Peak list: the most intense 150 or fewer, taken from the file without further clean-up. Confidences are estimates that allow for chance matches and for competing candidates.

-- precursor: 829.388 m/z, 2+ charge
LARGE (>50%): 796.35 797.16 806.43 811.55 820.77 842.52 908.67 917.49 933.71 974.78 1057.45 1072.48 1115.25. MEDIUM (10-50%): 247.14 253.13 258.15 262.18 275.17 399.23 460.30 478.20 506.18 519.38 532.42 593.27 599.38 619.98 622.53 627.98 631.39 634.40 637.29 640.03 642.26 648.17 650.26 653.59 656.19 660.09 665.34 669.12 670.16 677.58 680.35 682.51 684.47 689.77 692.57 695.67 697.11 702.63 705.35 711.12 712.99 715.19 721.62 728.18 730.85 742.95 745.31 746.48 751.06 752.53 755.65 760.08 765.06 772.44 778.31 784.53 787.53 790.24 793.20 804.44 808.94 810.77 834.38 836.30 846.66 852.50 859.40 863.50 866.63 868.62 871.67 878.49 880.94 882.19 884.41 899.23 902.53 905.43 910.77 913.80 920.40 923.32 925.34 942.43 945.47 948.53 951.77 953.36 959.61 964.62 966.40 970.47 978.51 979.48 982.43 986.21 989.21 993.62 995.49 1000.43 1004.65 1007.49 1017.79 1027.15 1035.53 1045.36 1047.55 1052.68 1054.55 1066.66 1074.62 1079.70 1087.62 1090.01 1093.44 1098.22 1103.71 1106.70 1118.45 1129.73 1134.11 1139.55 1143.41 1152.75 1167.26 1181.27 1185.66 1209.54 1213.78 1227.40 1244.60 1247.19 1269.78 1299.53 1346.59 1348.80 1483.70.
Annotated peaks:
mz,ion
519.38,y4
705.35,y5
842.52,y6
970.47,y7
1057.45,y8
1185.66,y9
593.27,y9^2
953.36,b8
1139.55,b9
1483.70,b12
820.77,prec-H2O^2
Interpretation: SQEQKSQHWSEQR
Confidence: 0.90
Other candidates: none
Formula: C68H104N24O25
Bonds covered: 7 of 12
Protein: Myomesin-2 (MYOM2, A0A6J0SPQ0)
Protein's organism: Pogona vitticeps
Measured neutral mass: 1656.761 Da
Order not shown by the fragments: S1-Q4, S10-Q12

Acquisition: Source organism: Pogona vitticeps. Enzymatic digestion was performed using trypsin. Recorded on Orbitrap Fusion Lumos. The fragment scans are low resolution (about ±0.5 m/z).